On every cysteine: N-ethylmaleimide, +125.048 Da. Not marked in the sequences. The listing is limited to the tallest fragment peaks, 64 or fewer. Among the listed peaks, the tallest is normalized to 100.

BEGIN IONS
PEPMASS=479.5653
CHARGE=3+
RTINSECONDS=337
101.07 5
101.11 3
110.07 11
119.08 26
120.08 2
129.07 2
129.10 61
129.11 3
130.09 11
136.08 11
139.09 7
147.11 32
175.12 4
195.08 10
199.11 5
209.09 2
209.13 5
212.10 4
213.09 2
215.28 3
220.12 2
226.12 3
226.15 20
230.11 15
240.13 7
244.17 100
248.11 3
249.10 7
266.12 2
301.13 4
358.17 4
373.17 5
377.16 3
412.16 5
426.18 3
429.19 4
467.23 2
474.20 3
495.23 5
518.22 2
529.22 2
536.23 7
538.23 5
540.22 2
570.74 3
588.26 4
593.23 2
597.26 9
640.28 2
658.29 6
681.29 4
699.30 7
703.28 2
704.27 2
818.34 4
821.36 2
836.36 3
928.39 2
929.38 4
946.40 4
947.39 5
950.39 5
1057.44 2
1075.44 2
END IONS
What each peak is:
244.17 → y2
129.10 → y1-H2O
147.11 → y1
226.15 → y2-H2O
230.11 → b2
130.09 → y1-NH3
136.08 → imm Y
110.07 → imm H
597.26 → b9²⁺
536.23 → internal YEKD
658.29 → b5
495.23 → b4
373.17 → internal EKD
101.07 → imm Q
950.39 → b7
301.13 → internal HY
588.26 → b9-H2O²⁺
429.19 → internal QHY
358.17 → b3
212.10 → b2-H2O
101.11 → imm K
213.09 → b2-NH3
821.36 → b6
266.12 → internal QH
467.23 → a4
593.23 → internal HYYE
640.28 → b5-H2O
Likeliest peptide: TQQHYYEKDPK
Estimated confidence: 99%
Modified residues: none
Molecular formula: C64H93N17O21
Calculated monoisotopic mass: 1435.6732 Da
Share of listed intensity explained: 68%
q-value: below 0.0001
Observed mass: 1435.674 Da
Order taken from the database: T1-Q2, K8-D9

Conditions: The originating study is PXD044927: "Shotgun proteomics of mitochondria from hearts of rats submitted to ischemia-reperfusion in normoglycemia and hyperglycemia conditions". The sample was prepared from Rattus norvegicus. Sample conditions: material: cardiac mitochondria; treatment: ex vivo ischemia-reperfusion; medium: hyperglycemic Krebs-Henseleit buffer. Cleaved with trypsin. Instrument of acquisition: Q Exactive HF.